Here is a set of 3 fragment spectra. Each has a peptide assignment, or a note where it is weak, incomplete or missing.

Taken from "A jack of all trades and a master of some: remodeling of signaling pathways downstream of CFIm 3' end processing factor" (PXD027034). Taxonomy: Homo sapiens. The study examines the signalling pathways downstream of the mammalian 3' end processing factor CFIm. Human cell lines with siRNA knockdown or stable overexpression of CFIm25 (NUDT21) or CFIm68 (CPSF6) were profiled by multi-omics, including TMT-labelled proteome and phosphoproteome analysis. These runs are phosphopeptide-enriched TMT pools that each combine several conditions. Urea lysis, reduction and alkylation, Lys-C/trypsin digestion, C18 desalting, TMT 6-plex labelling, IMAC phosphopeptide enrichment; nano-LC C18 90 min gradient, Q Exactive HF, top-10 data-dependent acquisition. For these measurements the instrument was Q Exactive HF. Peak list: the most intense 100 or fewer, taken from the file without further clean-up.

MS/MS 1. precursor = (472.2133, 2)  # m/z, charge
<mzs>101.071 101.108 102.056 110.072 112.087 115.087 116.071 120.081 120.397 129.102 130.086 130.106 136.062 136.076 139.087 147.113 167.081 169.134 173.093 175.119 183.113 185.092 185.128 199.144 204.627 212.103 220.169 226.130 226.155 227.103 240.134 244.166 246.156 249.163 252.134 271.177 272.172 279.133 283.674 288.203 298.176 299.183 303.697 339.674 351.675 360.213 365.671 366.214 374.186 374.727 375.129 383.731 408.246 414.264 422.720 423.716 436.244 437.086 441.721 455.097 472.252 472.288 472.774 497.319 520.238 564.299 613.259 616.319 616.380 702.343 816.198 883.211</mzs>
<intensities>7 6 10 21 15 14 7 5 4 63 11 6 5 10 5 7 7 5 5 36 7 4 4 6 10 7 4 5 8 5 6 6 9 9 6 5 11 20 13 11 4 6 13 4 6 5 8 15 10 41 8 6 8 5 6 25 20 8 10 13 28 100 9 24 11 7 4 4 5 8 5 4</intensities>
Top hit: unassigned

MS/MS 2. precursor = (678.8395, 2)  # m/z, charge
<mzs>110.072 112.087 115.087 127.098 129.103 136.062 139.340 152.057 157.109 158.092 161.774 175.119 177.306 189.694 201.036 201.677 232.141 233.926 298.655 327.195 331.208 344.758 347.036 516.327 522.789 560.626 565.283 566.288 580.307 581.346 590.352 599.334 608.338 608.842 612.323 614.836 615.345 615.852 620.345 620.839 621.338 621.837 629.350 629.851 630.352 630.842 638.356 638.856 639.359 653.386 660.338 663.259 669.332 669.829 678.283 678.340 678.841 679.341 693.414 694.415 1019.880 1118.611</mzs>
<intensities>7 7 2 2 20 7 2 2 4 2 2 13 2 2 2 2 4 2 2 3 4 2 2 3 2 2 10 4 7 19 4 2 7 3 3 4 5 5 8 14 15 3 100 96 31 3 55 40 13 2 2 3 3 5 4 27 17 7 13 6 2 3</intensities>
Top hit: no peptide assigned

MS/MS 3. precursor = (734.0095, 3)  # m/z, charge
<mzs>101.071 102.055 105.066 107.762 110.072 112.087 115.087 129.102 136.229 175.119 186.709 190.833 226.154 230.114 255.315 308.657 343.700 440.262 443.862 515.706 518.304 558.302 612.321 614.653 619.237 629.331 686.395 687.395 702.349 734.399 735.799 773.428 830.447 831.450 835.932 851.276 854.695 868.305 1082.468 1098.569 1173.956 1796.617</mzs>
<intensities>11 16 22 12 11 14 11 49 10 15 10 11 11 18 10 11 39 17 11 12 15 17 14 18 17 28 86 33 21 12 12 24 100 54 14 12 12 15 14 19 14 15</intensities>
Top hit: unknown